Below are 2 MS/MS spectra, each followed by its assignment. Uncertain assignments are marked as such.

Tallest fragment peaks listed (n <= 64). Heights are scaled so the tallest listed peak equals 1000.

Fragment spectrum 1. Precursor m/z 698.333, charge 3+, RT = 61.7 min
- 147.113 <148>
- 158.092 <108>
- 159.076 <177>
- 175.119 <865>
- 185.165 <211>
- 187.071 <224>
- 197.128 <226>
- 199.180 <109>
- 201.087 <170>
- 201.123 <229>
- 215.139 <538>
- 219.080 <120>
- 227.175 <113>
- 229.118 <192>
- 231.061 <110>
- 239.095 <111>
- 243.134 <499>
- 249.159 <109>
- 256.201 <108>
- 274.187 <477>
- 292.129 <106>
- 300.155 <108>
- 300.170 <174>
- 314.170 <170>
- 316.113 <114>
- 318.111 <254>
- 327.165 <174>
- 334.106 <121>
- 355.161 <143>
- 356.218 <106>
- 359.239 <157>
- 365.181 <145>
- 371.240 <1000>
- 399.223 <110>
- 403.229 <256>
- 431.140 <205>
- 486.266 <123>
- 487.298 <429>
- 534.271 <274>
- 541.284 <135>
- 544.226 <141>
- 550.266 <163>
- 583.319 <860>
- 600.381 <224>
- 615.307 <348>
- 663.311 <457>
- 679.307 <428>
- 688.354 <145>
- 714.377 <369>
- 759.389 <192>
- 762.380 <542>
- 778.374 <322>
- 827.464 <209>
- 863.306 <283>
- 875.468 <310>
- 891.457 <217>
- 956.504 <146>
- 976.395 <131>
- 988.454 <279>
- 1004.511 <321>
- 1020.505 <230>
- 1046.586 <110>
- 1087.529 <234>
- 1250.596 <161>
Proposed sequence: ADM(ox)VDDAELIELVEMEVR, 0.75
Measured neutral mass: 2091.977 Da
Peak labels:
mz,ion
175.12,y1
274.19,y2
403.23,y3
534.27,y4
663.31,y5
762.38,y6
875.47,y7
1004.51,y8
187.07,b2
334.11,b3
863.31,b8
976.40,b9
158.09,y1-NH3
159.08,a2
314.17,AEL internal
316.11,DAE internal
356.22,ELI internal
431.14,DDAE internal

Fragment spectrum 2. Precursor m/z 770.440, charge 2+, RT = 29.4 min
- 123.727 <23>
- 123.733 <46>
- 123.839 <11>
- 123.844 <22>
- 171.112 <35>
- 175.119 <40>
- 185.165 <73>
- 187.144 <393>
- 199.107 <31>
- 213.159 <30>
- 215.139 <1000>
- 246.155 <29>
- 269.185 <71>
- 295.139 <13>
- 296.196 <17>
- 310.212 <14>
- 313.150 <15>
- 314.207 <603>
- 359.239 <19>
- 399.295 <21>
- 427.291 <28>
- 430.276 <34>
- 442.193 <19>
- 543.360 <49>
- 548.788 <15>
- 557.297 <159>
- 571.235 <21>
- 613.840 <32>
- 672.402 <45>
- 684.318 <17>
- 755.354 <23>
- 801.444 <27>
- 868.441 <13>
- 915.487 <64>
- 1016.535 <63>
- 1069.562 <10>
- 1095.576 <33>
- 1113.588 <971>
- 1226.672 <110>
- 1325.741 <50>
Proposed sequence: TLVIPTNEELAIAR, 0.75
Measured neutral mass: 1538.865 Da
Peak labels:
mz,ion
175.12,y1
246.16,y2
359.24,y3
430.28,y4
543.36,y5
672.40,y6
801.44,y7
915.49,y8
1016.54,y9
1113.59,y10
557.30,y10^2
1226.67,y11
613.84,y11^2
1325.74,y12
215.14,b2
314.21,b3
427.29,b4
1095.58,y10-H2O
548.79,y10-NH3^2
296.20,b3-H2O
187.14,a2
399.30,a4
171.11,PT-CO internal
185.17,LV-CO internal
199.11,PT internal
213.16,LV internal
295.14,PTN-H2O internal
310.21,VIP internal
313.15,PTN internal
442.19,PTNE internal
571.24,PTNEE internal
684.32,PTNEEL internal

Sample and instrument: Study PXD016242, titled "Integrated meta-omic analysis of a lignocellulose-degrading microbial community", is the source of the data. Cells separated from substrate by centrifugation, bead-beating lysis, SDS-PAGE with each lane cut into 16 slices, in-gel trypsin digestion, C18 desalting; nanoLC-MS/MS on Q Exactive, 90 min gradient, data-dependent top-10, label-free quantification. Digested with trypsin. Spectra were recorded on Q Exactive using HCD fragmentation.